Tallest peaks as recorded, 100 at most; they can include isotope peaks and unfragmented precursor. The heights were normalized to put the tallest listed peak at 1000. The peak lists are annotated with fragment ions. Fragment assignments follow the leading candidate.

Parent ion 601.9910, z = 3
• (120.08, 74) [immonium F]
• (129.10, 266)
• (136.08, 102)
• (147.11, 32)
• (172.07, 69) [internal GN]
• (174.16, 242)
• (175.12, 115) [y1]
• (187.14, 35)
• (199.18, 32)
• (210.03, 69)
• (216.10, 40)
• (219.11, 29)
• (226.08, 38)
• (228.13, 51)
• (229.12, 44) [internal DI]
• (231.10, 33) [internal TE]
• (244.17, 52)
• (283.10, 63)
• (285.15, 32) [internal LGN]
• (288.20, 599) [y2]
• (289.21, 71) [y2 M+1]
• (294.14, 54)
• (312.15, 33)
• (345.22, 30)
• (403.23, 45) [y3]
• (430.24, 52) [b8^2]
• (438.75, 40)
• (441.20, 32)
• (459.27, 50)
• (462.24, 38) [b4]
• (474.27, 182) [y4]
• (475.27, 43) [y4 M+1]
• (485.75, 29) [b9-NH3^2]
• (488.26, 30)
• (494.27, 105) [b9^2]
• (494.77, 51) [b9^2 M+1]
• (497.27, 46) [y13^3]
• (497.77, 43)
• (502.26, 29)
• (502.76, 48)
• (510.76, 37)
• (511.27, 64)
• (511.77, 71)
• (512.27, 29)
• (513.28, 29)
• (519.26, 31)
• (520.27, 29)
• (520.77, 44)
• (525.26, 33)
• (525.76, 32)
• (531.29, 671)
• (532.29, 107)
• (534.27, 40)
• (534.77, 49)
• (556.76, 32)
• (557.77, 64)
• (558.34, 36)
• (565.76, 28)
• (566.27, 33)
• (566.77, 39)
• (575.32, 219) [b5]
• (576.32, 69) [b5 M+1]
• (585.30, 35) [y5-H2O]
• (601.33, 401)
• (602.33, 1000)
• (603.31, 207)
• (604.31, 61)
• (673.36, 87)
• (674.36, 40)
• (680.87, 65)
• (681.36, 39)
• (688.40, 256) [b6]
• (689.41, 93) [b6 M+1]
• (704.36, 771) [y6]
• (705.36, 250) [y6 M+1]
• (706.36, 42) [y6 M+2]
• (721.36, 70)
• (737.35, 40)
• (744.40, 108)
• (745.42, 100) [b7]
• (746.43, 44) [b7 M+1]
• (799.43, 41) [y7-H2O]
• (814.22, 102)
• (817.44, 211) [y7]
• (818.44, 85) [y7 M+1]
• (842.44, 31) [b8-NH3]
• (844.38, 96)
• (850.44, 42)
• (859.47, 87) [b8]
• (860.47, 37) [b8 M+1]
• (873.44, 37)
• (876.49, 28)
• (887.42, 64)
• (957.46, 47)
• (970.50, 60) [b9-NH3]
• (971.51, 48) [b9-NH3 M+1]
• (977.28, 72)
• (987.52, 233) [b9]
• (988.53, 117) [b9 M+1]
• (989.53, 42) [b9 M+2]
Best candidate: KGEFLLGNQLTEADIR
Certainty: 99%
Chemical formula: C79H130N22O26
Precursor mass error: -0.8 ppm
Intensity explained: 45%
Bond coverage: 12 of 15
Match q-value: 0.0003
Protein match: Glutathione S-transferase omega-like 2 (ECM4, A0A1D8PS56)
Location: 235-250

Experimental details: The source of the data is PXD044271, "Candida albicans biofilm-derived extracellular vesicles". The specimen is from Candida albicans. Protein cleavage by trypsin. Tandem mass spectra were obtained on Q Exactive HF.